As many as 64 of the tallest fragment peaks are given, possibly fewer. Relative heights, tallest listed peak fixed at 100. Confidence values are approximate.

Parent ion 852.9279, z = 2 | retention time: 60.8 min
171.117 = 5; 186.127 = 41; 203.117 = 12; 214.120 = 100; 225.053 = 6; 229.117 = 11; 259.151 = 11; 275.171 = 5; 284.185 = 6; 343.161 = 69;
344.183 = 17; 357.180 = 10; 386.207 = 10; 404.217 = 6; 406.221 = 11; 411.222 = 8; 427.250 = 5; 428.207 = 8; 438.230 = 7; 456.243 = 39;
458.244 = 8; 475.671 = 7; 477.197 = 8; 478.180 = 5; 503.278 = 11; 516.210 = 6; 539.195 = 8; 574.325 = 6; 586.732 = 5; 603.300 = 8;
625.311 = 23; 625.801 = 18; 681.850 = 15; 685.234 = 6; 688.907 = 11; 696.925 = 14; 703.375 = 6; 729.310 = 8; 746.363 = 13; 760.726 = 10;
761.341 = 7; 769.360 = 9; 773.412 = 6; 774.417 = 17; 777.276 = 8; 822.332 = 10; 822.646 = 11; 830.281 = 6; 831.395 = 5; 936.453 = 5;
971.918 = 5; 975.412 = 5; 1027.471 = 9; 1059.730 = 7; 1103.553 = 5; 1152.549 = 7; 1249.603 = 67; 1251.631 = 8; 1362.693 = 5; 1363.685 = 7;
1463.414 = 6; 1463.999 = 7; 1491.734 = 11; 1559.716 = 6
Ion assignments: {"y2 +QK": 275.17, "y3 +E": 404.22, "y4 +V": 503.28, "y5 +A": 574.33, "y7 +AQ": 773.41, "y10 +SEY": 1152.55, "y11 +P": 1249.60, "y11^2+": 625.31, "y12 +L": 1362.69, "y12^2+": 681.85, "y13 +E": 1491.73, "y13^2+": 746.36, "b2 +NV": 214.12, "b3 +E": 343.16, "b4 +L": 456.24, "b7 +PSE": 769.36, "y3-18": 386.21, "b4-18": 438.23, "a2": 186.13, "int. VE": 229.12, "int. PSEY": 477.20, "y12 isotope": 1363.69}
Top hit: NVELPSEYAQAVEQK (confidence 99%)
Mods: none
Molecular formula: C74H117N19O27
Error: +2.7 ppm
Matched intensity: 58%
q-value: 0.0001
Precursor neutral mass: 1703.841 Da
Order not shown by the fragments: N1-V2, S6-E7, A9-Q10, Q14-K15

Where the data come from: The analysed material came from Haloferax mediterranei ATCC 33500. The proteins underwent trypsin digestion. These are CID spectra.